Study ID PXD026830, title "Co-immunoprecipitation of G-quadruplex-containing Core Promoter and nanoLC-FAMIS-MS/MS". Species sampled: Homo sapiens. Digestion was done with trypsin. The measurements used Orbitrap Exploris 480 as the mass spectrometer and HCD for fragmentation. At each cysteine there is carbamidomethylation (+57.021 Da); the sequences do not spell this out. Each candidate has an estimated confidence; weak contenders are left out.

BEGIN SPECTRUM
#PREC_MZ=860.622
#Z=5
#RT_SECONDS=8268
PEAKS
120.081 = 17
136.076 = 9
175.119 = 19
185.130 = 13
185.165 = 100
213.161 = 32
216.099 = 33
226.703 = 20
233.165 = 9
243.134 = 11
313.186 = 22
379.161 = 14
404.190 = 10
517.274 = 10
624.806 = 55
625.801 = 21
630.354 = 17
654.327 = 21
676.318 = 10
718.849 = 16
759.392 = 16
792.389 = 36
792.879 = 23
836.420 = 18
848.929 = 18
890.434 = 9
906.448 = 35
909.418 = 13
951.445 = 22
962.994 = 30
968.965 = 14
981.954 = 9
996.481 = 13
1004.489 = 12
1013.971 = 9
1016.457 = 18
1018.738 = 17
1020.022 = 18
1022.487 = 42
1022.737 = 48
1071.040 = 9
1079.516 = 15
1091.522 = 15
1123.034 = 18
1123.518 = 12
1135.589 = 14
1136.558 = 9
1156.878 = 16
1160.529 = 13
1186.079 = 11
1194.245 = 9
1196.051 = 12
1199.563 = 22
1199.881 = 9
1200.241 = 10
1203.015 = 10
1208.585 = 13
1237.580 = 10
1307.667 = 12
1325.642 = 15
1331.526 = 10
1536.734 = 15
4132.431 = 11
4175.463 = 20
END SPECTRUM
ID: VISQYLQSTHAPTHSDYTMTLLDLFEVEKDGEKEAFR
How sure: high
Mods: none; Elemental formula: C191H292N48O63S; Share of listed intensity explained: 38%; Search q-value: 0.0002; Organism: Homo sapiens; Observed mass: 4298.074 Da
Assigned peaks: y1 (175.119), y7 (836.420), y8 (951.445), y10 (1208.585), y11 (1307.667), y11^2+ (654.327), y12^2+ (718.849), y13^2+ (792.389), y14^2+ (848.929), y15^2+ (906.448), y16^2+ (962.994), y19^2+ (1135.589), y20^2+ (1186.079), b2 (213.161), b20-NH3^2+ (1123.034), a2 (185.165), internal-SQY (379.161), immonium F (120.081), immonium Y (136.076)